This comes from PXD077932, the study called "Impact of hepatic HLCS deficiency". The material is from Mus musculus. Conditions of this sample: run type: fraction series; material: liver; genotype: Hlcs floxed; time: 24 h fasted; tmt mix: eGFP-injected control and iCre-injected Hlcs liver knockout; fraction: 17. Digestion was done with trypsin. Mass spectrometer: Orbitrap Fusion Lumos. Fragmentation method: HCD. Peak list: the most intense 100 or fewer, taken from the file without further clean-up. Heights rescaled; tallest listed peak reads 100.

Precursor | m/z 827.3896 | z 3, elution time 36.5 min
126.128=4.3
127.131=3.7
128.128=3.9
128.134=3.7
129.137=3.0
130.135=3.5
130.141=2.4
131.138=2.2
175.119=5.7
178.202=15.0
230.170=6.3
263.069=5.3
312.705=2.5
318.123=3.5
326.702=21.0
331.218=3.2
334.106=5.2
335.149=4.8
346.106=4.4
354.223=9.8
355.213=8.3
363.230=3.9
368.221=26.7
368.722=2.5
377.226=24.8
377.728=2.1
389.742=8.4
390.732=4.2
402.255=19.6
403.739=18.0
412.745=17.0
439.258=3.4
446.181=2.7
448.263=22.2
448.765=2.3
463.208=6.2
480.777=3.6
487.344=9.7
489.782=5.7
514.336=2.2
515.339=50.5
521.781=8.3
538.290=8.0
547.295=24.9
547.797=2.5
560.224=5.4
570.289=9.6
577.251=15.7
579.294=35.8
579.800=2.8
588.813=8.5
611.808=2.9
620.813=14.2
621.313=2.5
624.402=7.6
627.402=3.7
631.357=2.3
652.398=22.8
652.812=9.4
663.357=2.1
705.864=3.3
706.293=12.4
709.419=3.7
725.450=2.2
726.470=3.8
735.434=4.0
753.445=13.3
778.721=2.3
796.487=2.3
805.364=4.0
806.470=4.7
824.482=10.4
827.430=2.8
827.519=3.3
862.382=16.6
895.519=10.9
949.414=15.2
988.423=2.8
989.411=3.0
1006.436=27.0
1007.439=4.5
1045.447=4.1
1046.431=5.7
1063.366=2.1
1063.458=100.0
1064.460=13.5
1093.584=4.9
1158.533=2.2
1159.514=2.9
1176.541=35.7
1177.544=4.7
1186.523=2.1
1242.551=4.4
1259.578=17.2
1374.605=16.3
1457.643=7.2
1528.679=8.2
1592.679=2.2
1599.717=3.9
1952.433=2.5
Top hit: [+229.1629]-TAIHTAAM[+15.9949]DM[+15.9949]LGGSGVENQC[+57.0215]R, firm, 99%
Formula: C96[13C]4H167N30[15N]O36S3
Theoretical neutral mass: 2479.1457 Da
Matched intensity: 80%
Peak labels: 126.128 reporter, 127.131 reporter, 128.128 reporter, 128.134 reporter, 129.137 reporter, 130.135 reporter, 130.141 reporter, 131.138 reporter, 175.119 y1, 230.170 cleaved tag, 263.069 int(M[+15.9949]D), 318.123 y2-NH3, 326.702 b4^2, 331.218 b1, 334.106 int(AM[+15.9949]D), 335.149 y2, 368.221 b5-H2O^2, 368.722 b5-H2O^2 M+1, 377.226 b5^2, 377.728 b5^2 M+1, 402.255 b2, 403.739 b6-H2O^2, 412.745 b6^2, 439.258 b7-H2O^2, 446.181 y3-NH3, 448.263 b7^2, 448.765 b7^2 M+1, 463.208 y3, 487.344 a3, 515.339 b3, 521.781 b8^2, 560.224 y4-NH3, 570.289 b9-H2O^2, 577.251 y4, 579.294 b9^2, 579.800 b9^2 M+1, 624.402 a4, 652.398 b4, 652.812 b10^2, 706.293 y5, 725.450 a5, 735.434 b5-H2O, 753.445 b5, 796.487 a6, 805.364 y6, 806.470 b6-H2O, 824.482 b6, 862.382 y7, 895.519 b7, 949.414 y8, 988.423 y9-H2O, 989.411 y9-NH3, 1006.436 y9, 1007.439 y9 M+1, 1045.447 y10-H2O, 1046.431 y10-NH3, 1063.458 y10, 1064.460 y10 M+1, 1093.584 b9-CH4SO, 1158.533 y11-H2O, 1159.514 y11-NH3, 1176.541 y11, 1177.544 y11 M+1, 1259.578 y12-CH4SO, 1374.605 y13-CH4SO, 1592.679 y15-CH4SO